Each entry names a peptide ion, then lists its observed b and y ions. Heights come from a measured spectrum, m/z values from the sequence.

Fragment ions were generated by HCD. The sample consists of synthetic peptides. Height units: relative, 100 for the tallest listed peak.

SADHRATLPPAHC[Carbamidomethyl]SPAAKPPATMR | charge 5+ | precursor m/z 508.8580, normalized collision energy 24
336.679  100 y6^2; 426.720  17 b8^2; 472.226  17 b13^3; 501.237  33 b14^3; 520.289  33 y10^2; 559.291  17 b11^2; 563.617  33 y16^3; 563.805  17 y11^2; 575.297  33 y5; 643.821  17 y12^2;
672.350  33 y6; 870.915  33 b17^2

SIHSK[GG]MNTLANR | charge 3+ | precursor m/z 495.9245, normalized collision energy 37
175.119  58 y1; 201.123  16 b2; 289.162  13 y2; 338.182  29 b3; 360.199  100 y3; 425.214  11 b4; 473.283  56 y4; 531.280  14 y8^2; 574.331  41 y5; 656.327  7 b11^2;
688.374  29 y6; 798.393  8 b6; 819.414  11 y7

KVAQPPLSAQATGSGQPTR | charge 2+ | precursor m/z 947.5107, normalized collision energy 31
175.119  2 y1; 228.171  2 b2; 299.208  4 b3; 373.219  7 y3; 427.266  11 b4; 524.319  3 b5; 685.855  4 y14^2; 702.353  3 y7; 734.381  99 y15^2; 803.401  5 y8;
874.438  7 y9; 883.463  2 y18^2; 1002.496  6 y10; 1073.533  10 y11; 1160.565  12 y12; 1273.650  3 y13; 1370.702  23 y14; 1467.755  100 y15; 1521.802  2 b16; 1595.814  4 y16;
1666.851  6 y17; 1765.919  2 y18

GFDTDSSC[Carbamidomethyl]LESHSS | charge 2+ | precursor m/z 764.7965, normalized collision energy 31
106.050  2 y1; 193.082  6 y2; 205.097  100 b2; 320.124  83 b3; 330.141  67 y3; 417.173  78 y4; 421.172  32 b4; 536.199  8 b5; 546.215  64 y5; 605.238  13 y11^2;
623.231  8 b6; 659.299  38 y6; 819.330  47 y7; 906.362  66 y8; 993.394  89 y9; 1108.421  72 y10; 1209.469  55 y11; 1324.496  48 y12

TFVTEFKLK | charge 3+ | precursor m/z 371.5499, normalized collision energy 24
147.113  7 y1; 249.123  23 b2; 260.197  8 y2; 268.184  13 y4^2; 348.192  3 b3; 383.229  36 y6^2; 388.292  8 y3; 432.763  63 y7^2; 449.239  2 b4; 506.297  21 y8^2;
535.360  30 y4; 664.403  55 y5; 765.451  100 y6; 864.519  5 y7

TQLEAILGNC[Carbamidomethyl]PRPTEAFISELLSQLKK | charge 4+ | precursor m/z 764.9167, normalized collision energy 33
147.113  9 y1; 230.114  100 b2; 275.208  12 y2; 343.198  18 b3; 388.292  7 y3; 415.279  2 y7^2; 472.240  6 b4; 516.350  5 y4; 523.316  6 y9^2; 543.277  7 b5;
579.858  3 y10^2; 603.382  19 y5; 656.361  4 b6; 716.466  18 y6; 769.445  1 b7; 801.102  4 y21^3; 829.551  12 y7; 838.796  3 y22^3; 862.476  2 y23^3; 876.441  1 b16^2;
905.490  2 y24^3; 958.593  9 y8; 979.060  6 y17^2; 1045.625  31 y9; 1059.075  4 y18^2; 1116.096  4 y19^2; 1144.607  28 y20^2; 1158.709  7 y10; 1201.149  24 y21^2; 1257.691  4 y22^2;
1293.210  5 y23^2; 1305.778  2 y11; 1376.815  2 y12

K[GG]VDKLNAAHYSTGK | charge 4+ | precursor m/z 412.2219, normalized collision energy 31
147.113  31 y1; 204.134  37 y2; 278.142  16 y5^2; 305.182  38 y3; 342.214  6 b2; 346.672  49 y6^2; 382.190  19 y7^2; 392.214  89 y4; 397.216  21 y11^3; 417.709  37 y8^2;
435.558  61 y12^3; 457.241  10 b3; 468.581  60 y13^3; 474.730  51 y9^2; 531.272  36 y10^2; 546.301  8 b9^2; 555.277  100 y5; 595.320  27 y11^2; 652.833  57 y12^2; 692.336  60 y6;
702.367  34 y13^2; 750.384  11 b13^2; 763.373  32 y7; 834.410  18 y8; 948.453  20 y9; 954.537  5 b8; 1061.537  12 y10

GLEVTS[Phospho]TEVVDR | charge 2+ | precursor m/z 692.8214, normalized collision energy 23
171.113  51 b2; 175.119  21 y1; 290.146  39 y2; 300.155  94 b3; 389.214  45 y3; 399.224  45 b4; 488.283  21 y4; 500.271  30 b5; 543.247  18 y9^2; 607.769  49 y10^2;
617.325  14 y5; 718.373  18 y6; 885.371  42 y7; 986.419  100 y8; 996.429  9 b9; 1085.487  50 y9

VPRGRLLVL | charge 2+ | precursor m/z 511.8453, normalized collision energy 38
132.102  57 y1; 197.128  10 b2; 231.170  37 y2; 283.680  82 b5^2; 340.222  27 b6^2; 353.230  17 b3; 396.764  53 b7^2; 413.785  18 y7^2; 446.298  33 b8^2; 462.311  100 y8^2;
670.461  62 y6; 792.520  7 b7; 826.562  7 y7; 923.615  8 y8

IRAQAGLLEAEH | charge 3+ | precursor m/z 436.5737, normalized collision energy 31
156.077  100 y1; 235.148  5 b4^2; 270.192  3 b2; 270.666  4 b5^2; 285.119  18 y2; 299.177  5 b6^2; 299.645  10 y5^2; 341.230  2 b3; 355.719  2 b7^2; 356.156  32 y3;
469.288  16 b4; 485.199  47 y4; 540.325  6 b5; 597.347  91 b6; 597.815  1 y11^2; 598.283  28 y5; 710.431  59 b7; 768.389  3 y7; 823.515  5 b8; 839.426  1 y8

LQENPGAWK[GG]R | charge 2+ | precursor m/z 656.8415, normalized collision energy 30
175.119  9 y1; 242.150  45 b2; 371.193  15 b3; 414.727  20 y6^2; 417.257  5 y2; 471.749  2 y7^2; 485.235  8 b4; 582.288  1 b5; 600.299  3 y9^2; 603.336  12 y3;
674.373  6 y4; 710.347  1 b7; 731.395  12 y5; 828.448  100 y6; 942.490  32 y7; 1071.533  62 y8; 1199.592  2 y9